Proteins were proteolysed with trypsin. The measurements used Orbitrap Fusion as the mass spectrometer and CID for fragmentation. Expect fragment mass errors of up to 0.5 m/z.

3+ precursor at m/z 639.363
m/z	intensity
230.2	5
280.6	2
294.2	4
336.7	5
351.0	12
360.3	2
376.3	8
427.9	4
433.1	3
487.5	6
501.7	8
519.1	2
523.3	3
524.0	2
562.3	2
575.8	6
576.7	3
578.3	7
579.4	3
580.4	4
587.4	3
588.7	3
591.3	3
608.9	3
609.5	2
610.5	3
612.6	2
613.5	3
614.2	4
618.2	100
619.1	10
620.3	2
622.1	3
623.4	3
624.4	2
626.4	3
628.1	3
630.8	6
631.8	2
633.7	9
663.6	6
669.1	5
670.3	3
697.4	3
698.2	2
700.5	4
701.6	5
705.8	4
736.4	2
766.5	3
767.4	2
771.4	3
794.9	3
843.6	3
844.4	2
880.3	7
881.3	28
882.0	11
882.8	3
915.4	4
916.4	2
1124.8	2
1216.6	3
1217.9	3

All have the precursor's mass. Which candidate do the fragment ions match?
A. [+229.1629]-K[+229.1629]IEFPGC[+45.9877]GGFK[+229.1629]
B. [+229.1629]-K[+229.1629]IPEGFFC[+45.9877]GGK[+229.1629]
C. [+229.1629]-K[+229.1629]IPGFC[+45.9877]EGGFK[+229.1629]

C. Ion matches (b and y): 12 for A, 8 for B and 16 for C.

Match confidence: very high, 99%
Fragment assignments: b2++ = 351.0, y1+ = 376.3, b6++ = 575.8, y3+ = 580.4, b1+ = 587.4, y9++ = 608.9, precursor-H2O+++ = 633.7, b8++ = 669.1, b9++ = 697.4, b2+ = 700.5, y5+ = 766.5, y6+ = 915.4, y6+ isotope = 916.4, y9+ = 1216.6